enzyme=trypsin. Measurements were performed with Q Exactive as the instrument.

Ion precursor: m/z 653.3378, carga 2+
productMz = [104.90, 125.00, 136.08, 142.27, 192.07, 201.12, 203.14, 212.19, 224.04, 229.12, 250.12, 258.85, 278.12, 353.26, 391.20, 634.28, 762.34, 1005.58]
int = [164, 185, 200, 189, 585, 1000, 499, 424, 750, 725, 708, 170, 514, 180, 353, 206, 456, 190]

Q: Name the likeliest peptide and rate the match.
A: NYIDQQLLDLA, confident, 99%

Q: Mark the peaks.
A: 136.08 Y immonium, 203.14 y2, 250.12 a2, 278.12 b2, 391.20 b3, 762.34 b6

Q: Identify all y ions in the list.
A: y2.

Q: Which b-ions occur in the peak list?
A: b2, b3 and b6.